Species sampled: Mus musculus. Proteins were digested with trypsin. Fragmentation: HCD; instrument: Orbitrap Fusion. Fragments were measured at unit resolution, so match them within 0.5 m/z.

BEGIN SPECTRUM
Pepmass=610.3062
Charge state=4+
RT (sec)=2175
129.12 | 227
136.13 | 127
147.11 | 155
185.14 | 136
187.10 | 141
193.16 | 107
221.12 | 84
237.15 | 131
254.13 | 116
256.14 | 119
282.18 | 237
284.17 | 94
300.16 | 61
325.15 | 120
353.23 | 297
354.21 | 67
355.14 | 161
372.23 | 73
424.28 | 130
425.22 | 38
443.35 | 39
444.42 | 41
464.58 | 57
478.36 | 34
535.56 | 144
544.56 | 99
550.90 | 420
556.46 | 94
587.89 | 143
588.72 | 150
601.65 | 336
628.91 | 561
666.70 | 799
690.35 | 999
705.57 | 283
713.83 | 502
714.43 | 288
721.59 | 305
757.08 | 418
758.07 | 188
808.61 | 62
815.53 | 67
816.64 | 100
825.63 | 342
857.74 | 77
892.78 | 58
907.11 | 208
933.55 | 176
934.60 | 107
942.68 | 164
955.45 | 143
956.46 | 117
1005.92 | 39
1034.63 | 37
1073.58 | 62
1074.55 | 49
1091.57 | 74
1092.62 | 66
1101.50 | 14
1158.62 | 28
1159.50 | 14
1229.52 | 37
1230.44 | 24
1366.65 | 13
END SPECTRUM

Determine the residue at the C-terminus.
Lysine, i.e. K.

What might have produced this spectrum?
EGLAALAYHAGLSDSARDEVQHK (99%)

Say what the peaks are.
129.12 y1-H2O; 136.13 imm Y; 147.11 y1; 187.10 b2; 256.14 y4^2; 282.18 b3-H2O; 284.17 y2; 300.16 b3; 353.23 b4-H2O; 354.21 b4-H2O isotope; 424.28 b5-H2O; 425.22 b5-H2O isotope; 535.56 y9^2; 550.90 y15^3; 628.91 y17^3; 666.70 y18^3; 690.35 y19^3; 713.83 y20^3; 721.59 y13^2; 757.08 y14^2; 816.64 y15-H2O^2; 825.63 y15^2; 907.11 y16^2; 933.55 y17-H2O^2; 942.68 y17^2; 955.45 b19-H2O^2; 1034.63 y19^2; 1366.65 y12-H2O

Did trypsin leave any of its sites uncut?
1, on the C-terminal side of R17.